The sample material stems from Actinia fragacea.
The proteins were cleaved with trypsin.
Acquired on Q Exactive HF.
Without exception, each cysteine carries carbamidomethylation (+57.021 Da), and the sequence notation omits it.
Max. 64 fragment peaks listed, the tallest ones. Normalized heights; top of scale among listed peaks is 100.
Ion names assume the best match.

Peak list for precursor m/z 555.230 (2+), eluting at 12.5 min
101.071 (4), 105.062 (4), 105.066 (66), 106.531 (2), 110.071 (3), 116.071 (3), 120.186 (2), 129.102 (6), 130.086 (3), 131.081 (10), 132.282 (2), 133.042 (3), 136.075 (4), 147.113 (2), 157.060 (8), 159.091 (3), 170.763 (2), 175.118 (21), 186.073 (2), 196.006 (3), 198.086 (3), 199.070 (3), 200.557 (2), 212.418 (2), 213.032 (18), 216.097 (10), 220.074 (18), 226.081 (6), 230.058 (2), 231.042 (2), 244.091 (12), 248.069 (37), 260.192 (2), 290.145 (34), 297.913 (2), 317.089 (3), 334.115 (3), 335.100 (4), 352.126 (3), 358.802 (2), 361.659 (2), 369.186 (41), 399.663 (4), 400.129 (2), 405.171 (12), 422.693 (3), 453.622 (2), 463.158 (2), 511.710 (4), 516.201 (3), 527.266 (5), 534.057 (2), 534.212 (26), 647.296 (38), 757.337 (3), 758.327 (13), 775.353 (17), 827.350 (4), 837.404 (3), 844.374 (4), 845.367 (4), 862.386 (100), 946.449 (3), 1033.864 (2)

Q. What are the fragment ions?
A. 175.118 (y(1)) | 290.145 (y(2)) | 405.171 (y(3)) | 534.212 (y(4)) | 647.296 (y(5)) | 775.353 (y(6)) | 862.386 (y(7)) | 511.710 (y(8)^2) | 248.069 (b(2)) | 335.100 (b(3)) | 463.158 (b(4)) | 516.201 (y(4)-18) | 757.337 (y(6)-18) | 758.327 (y(6)-17) | 844.374 (y(7)-18) | 422.693 (y(7)-18^2) | 230.058 (b(2)-18) | 317.089 (b(3)-18) | 220.074 (a(2)) | 198.086 (internal SQ-18) | 216.097 (internal SQ) | 101.071 (immonium Q) | 133.042 (immonium C(cam))

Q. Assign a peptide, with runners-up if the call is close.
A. {"SCSQLEDDR": 0.99}

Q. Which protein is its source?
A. ZP domain-containing protein-like isoform X1 (LOC116301747, A0A6P8IIX6, Actinia tenebrosa), residues 281 to 289.

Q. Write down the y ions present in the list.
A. y1, y2, y3, y4, y5, y6, y7 and y8.

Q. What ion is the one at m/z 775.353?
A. That peak, m/z 775.353, is y(6): the last 6 residues (QLEDDR), charge 1+.